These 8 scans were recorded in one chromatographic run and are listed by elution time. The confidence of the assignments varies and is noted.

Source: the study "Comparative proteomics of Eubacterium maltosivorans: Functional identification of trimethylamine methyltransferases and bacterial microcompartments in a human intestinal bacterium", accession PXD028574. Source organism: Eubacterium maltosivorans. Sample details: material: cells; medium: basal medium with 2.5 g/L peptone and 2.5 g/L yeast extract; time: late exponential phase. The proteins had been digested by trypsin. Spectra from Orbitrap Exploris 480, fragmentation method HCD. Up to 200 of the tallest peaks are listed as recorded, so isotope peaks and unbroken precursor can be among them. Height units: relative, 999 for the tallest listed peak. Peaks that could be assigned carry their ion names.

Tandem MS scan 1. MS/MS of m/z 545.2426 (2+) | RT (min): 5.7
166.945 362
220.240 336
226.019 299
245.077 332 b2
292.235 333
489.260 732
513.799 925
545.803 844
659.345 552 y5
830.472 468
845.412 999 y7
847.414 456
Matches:
1) DEGENQEIR	0.75
2) other	0.25

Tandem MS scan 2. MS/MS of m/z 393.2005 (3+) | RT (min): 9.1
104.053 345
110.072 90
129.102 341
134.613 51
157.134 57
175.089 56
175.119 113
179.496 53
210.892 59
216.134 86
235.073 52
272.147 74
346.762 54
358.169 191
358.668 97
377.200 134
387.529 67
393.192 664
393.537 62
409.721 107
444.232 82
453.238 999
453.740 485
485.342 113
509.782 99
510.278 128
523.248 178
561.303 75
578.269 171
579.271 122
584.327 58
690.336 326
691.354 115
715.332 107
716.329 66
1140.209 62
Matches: no confident match

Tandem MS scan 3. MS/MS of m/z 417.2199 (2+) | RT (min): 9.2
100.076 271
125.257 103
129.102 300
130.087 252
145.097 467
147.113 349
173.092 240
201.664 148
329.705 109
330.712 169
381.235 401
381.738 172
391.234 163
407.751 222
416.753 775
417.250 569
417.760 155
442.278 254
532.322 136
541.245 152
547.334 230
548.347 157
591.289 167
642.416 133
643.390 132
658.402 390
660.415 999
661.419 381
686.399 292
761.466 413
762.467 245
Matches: unknown

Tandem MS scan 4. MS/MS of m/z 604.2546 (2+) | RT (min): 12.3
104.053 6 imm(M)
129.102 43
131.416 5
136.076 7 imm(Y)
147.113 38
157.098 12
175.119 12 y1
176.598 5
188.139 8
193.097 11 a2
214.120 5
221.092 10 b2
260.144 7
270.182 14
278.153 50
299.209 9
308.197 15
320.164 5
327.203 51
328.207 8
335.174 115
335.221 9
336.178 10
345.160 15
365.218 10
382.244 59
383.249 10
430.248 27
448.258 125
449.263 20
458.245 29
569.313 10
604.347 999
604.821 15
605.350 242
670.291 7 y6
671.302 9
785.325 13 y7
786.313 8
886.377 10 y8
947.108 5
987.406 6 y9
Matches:
1) GYTTDGSGYMR	0.85
2) other	0.15
Precursor error: -2.4 ppm
Backbone bonds with an ion: 5 of 10
Species: Eubacterium maltosivorans

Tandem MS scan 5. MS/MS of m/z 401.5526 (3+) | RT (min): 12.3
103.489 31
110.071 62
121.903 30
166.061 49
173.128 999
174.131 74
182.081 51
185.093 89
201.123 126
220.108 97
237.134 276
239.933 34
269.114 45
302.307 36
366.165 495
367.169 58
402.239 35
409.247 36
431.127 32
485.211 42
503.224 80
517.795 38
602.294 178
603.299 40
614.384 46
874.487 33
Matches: no peptide assigned

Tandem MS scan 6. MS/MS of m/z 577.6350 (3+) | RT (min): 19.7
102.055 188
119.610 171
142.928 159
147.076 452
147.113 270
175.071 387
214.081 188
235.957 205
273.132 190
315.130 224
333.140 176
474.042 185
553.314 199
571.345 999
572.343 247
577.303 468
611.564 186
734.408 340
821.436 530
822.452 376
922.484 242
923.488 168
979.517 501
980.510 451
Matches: no peptide assigned
Some peaks fit a peptide that may have been co-isolated: SSGTSYPDVLK/2 at m/z 577.29, with y1 147.113, b2 175.071, b4 333.140, y5 571.345, y6 734.408, y7 821.436, y8 922.484

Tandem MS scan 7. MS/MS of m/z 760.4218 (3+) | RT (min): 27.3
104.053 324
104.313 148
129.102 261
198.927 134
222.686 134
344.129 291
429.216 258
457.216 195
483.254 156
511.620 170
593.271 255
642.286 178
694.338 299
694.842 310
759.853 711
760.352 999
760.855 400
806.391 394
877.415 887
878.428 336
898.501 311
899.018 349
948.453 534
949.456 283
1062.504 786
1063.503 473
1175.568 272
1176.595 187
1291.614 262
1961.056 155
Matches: unassigned
Some peaks fit a peptide that may have been co-isolated: MPDLNAANVESAMR/2 at m/z 759.86, with b3 344.129, y5 593.271, y8 877.415, y9 948.453, y10 1062.504

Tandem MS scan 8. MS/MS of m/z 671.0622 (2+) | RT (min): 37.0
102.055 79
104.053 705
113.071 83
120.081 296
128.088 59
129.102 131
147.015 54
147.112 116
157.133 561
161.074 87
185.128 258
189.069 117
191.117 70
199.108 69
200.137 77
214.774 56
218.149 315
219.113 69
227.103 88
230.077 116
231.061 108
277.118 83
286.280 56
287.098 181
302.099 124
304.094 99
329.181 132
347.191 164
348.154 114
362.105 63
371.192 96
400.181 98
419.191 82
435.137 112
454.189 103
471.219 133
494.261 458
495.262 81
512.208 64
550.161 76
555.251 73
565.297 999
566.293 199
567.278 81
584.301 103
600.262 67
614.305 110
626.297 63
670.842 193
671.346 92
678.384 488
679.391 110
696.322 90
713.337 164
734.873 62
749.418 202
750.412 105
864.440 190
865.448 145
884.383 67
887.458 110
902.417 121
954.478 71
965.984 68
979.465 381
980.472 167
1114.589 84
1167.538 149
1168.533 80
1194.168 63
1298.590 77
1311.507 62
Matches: none found
Some peaks fit a peptide that may have been co-isolated: AINDGLEMGMDDAIAFEAK/3 at m/z 670.98, with y1 147.112, b2 185.128, y2 218.149, y3 347.191, b5 471.219, y4 494.261, y5 565.297, b6 584.301, y6 678.384, y7 749.418, y8 864.440, y11 1167.538